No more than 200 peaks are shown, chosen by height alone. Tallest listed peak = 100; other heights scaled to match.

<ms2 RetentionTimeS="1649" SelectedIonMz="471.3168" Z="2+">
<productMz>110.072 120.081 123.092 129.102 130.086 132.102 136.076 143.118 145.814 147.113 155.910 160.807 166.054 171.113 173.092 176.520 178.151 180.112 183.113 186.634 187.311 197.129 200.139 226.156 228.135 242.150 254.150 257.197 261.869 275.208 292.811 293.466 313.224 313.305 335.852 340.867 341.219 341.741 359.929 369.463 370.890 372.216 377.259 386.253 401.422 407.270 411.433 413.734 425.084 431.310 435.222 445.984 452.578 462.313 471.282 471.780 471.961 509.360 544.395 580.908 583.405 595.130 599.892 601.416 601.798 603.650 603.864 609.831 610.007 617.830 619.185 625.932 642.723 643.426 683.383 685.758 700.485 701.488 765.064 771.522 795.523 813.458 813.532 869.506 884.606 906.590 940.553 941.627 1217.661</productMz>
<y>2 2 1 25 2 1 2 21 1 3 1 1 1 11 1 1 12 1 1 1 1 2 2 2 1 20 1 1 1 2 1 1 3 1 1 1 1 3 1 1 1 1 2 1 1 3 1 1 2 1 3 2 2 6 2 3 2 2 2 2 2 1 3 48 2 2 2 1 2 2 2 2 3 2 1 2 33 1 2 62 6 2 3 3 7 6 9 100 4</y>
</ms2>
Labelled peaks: 147.113 = y1 +K; 275.208 = y2 +K; 431.310 = y3 +R; 544.395 = y4 +L; 601.416 = y5 +G; 700.485 = y6 +V; 771.522 = y7 +A; 884.606 = y8 +L; 171.113 = b2 +GL; 242.150 = b3 +A; 341.219 = b4 +V; 795.523 = b8; 129.102 = y1-H2O; 130.086 = y1-NH3; 257.197 = y2-H2O; 143.118 = a2; 313.224 = a4; 462.313 = p-H2O^2; 941.627 = p; 228.135 = AVG internal; 701.488 = y6 13C
Hits:
1) GLAVGLRKK (prob. 99%)
Modified residues: none | Elemental formula: C42H80N14O10 | Matched intensity: 72% | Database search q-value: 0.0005 | Observed mass: 940.619 Da

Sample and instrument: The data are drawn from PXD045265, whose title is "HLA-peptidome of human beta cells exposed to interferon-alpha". The analysed material came from Homo sapiens. Immunopeptidomics of the human ECN90 beta-cell line, resting or exposed to interferon-alpha, to see how the cytokine changes the HLA class I peptide repertoire. Only interferon-alpha-treated runs are present in this subset, with biological replicates split into odd and even HPLC fractions. Sample conditions: strain: ECN90 beta-cell line; material: pancreatic beta cells; treatment: interferon-alpha; fraction: even HPLC fractions pool. Prep note: protease digestion skipped. The data come from Q Exactive HF.